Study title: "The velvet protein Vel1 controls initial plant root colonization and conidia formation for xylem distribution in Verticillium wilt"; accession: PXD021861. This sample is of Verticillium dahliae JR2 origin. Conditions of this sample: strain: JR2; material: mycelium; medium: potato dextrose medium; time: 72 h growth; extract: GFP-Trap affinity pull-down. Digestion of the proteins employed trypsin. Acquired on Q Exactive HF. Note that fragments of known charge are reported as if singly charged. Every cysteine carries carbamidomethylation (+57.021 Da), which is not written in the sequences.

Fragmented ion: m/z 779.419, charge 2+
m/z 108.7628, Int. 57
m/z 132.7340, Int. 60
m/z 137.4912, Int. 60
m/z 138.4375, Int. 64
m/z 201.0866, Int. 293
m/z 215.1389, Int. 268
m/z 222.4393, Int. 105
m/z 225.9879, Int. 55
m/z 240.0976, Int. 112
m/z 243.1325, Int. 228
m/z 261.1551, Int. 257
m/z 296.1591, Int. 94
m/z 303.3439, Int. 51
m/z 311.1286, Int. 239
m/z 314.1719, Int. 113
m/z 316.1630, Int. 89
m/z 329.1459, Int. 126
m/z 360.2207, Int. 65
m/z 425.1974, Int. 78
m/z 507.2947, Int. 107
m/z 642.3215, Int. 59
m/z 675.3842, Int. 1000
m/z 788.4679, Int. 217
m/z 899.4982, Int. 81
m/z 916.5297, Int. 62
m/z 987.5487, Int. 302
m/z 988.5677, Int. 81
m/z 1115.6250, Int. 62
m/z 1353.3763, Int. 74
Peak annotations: y2 +NK 261.1551; y3 +V 360.2207; y4 +F 507.2947; y6 +PA 675.3842; y7 +L 788.4679; y8 +Q 916.5297; y9 +A 987.5487; y10 +Q 1115.6250; b2 +EL 243.1325; b3 +A 314.1719; b6 +EQA 642.3215; y8-NH3 899.4982; b3-H2O 296.1591; b4-H2O 425.1974; a2 215.1389; int(AE) 201.0866; int(AEQ) 329.1459
Leading candidate: ELAEQAQLPAFVNK
P(correct): 99%
Modified residues: none
Theoretical neutral mass: 1556.8199 Da
Backbone bonds with an ion: 10 of 13
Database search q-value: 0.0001
Protein's organism: Verticillium dahliae
Measured neutral mass: 1556.823 Da